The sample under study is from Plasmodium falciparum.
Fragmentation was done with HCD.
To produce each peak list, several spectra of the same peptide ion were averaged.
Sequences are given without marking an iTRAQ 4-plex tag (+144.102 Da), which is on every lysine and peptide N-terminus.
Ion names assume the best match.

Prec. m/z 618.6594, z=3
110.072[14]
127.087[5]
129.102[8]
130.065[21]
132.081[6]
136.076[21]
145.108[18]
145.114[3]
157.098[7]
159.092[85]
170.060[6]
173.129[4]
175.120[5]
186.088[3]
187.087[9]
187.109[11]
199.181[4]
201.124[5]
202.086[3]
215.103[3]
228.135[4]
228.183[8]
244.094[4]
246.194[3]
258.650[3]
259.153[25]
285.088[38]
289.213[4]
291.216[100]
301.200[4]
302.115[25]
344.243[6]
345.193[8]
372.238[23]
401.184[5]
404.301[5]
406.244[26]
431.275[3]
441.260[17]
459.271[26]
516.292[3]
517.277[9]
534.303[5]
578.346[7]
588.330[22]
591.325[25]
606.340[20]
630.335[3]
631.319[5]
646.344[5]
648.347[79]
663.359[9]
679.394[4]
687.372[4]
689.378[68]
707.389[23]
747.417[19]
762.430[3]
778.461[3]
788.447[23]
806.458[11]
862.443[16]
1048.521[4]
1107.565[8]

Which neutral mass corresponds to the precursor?
1852.956 Da [(m/z − 1.00728) × 3].

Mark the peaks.
internal VG-CO = 129.102; whole tag = 145.108; internal VG = 157.098; immonium W = 159.092; internal IS-CO = 173.129; internal GQ = 186.088; internal DV-CO = 187.109; internal IS = 201.124; internal DV = 215.103; internal QD = 244.094; y3-H2O^2 = 258.650; b1 = 259.153; y1 = 291.216; internal WD = 302.115; a2 = 344.243; b2 = 372.238; internal VWD = 401.184; y2 = 406.244; a3 = 431.275; b3-H2O = 441.260; b3 = 459.271; y3-H2O = 516.292; y3-NH3 = 517.277; y3 = 534.303; a4 = 578.346; b4-H2O = 588.330; y4 = 591.325; b4 = 606.340; y5-H2O = 630.335; y5-NH3 = 631.319; y5 = 648.347; a5 = 679.394; b5-H2O = 689.378; b5 = 707.389; y6 = 747.417; a6 = 778.461; b6-H2O = 788.447; b6 = 806.458; y7 = 862.443; y8 = 1048.521; b8 = 1107.565

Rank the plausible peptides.
NISFTVWDVGGQDK
ID confidence: confident
Lower-ranked matches: none